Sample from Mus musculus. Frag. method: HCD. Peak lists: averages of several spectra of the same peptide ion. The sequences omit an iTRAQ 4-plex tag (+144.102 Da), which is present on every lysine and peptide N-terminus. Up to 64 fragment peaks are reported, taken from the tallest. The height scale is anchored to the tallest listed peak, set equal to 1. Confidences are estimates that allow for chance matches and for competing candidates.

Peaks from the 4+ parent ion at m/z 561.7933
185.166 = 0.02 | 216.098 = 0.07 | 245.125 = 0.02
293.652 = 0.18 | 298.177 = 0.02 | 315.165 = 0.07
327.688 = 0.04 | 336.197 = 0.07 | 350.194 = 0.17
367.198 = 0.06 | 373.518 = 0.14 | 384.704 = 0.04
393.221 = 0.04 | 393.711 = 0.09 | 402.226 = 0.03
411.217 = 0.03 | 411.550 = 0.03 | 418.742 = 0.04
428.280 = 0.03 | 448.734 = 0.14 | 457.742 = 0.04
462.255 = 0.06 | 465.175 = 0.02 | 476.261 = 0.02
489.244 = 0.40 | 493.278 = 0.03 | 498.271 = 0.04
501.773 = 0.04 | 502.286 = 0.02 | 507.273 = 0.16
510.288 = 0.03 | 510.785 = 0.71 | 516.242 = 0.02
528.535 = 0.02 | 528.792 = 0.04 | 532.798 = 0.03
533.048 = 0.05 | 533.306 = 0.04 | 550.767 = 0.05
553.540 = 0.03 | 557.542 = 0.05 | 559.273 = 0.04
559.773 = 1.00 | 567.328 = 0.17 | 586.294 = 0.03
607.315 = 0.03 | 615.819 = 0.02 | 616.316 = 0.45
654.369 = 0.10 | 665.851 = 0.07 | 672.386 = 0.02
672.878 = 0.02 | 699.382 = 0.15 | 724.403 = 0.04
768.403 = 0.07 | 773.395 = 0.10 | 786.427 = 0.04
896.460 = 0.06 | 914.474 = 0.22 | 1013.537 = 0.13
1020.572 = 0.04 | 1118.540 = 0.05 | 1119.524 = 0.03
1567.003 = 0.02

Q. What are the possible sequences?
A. SEQPLSQVLPSLS[Phospho]PEHK
Conf.: 0.98
Alternative assignments: none

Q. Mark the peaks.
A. 428.280 y(2) | 654.369 y(4) | 327.688 y(4)^2+ | 1118.540 y(8) | 559.773 y(8)^2+ | 373.518 y(8)^3+ | 616.316 y(9)^2+ | 411.217 y(9)^3+ | 665.851 y(10)^2+ | 773.395 y(12)^2+ | 489.244 b(3) | 586.294 b(4) | 699.382 b(5) | 914.474 b(7) | 1013.537 b(8) | 418.742 y(6)-H3PO4^2+ | 462.255 y(7)-H3PO4^2+ | 1020.572 y(8)-H3PO4 | 510.785 y(8)-H3PO4^2+ | 550.767 y(8)-H2O^2+ | 567.328 y(9)-H3PO4^2+ | 607.315 y(9)-H2O^2+ | 724.403 y(12)-H3PO4^2+ | 768.403 b(6)-H2O | 896.460 b(7)-H2O | 557.542 precursor-NH3^4+ | 216.098 internal SQ | 298.177 internal PLS | 315.165 internal SQV | 465.175 internal PSLS[Phospho] | 411.550 y(9)^3+ isotope

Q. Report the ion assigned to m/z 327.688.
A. The signal at m/z 327.688 corresponds to y(4)^2+, namely the last 4 residues (PEHK), charge 2+.